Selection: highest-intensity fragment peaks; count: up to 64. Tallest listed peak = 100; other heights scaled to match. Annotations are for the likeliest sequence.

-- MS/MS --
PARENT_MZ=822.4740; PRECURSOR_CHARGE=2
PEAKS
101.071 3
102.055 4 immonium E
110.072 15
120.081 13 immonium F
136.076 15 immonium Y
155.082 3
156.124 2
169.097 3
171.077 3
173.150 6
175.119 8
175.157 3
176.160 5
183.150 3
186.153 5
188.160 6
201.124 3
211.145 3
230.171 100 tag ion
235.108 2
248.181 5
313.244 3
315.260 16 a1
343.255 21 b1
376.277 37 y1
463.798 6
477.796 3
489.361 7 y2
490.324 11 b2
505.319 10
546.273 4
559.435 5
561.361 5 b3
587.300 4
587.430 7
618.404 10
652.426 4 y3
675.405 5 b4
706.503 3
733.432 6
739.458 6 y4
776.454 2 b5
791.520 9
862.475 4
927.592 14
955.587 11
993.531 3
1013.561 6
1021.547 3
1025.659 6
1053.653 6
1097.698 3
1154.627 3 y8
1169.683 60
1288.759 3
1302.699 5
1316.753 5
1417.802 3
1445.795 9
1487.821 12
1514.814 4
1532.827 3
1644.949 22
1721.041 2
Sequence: [+229.1629]-IFANTESYLK[+229.1629], very high, 99%
Mods: a TMT 6/10/11-plex tag on the N-terminus and a TMT 6/10/11-plex tag on K10
Chemical formula: C71[13C]8H124N14[15N]2O21
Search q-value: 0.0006
Protein: Nuclear cap-binding protein subunit 1 (NCBP1, Q09161)
Protein positions: 195-204
Taxon: Homo sapiens
Neutral mass: 1642.933 Da
Order taken from the database: none

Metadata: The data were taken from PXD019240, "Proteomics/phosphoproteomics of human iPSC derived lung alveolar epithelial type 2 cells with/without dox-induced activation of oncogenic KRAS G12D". Species of origin: Homo sapiens. The proteins were cleaved with trypsin. Instrument | Q Exactive HF-X. Where isotope peaks gave a fragment's charge, it was converted to its singly charged m/z.